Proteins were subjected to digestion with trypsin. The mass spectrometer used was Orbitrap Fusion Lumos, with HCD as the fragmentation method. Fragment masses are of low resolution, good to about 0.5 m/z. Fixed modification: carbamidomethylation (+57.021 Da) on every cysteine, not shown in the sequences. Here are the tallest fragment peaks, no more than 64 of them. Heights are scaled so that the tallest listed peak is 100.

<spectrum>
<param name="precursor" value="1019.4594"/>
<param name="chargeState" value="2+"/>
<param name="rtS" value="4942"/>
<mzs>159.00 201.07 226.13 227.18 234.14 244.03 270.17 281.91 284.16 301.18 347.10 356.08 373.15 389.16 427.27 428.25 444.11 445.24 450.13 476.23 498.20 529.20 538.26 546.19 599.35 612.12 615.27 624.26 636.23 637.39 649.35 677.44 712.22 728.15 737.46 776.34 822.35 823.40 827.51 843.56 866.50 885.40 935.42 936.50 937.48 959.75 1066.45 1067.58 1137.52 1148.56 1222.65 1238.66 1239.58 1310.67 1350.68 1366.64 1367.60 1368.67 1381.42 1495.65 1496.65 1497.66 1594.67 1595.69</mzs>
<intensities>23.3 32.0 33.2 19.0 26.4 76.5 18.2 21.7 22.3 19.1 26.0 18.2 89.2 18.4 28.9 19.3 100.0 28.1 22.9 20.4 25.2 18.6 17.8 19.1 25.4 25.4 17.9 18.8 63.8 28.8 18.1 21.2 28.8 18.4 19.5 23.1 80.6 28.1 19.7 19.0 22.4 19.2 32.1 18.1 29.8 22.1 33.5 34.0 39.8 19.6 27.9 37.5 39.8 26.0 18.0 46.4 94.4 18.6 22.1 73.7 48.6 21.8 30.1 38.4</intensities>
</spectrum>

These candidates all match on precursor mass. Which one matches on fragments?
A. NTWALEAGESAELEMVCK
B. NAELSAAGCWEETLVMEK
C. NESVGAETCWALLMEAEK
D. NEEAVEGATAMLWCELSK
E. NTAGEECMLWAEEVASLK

D fits best. Match counts for b and y ions: 2 for A, 2 for B, 5 for C, 15 for D and 1 for E.

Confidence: 90%
Peak labels:
234.14: y2
347.10: y3
476.23: y4
636.23: y5
822.35: y6
935.42: y7
1066.45: y8
1137.52: y9
1238.66: y10
1366.64: y12
1495.65: y13
1594.67: y14
244.03: b2
373.15: b3
444.11: b4
226.13: b2-H2O
356.08: b3-NH3
712.22: b7-NH3
159.00: imm W
445.24: b4 M+1
637.39: y5 M+1
823.40: y6 M+1
936.50: y7 M+1
1496.65: y13 M+1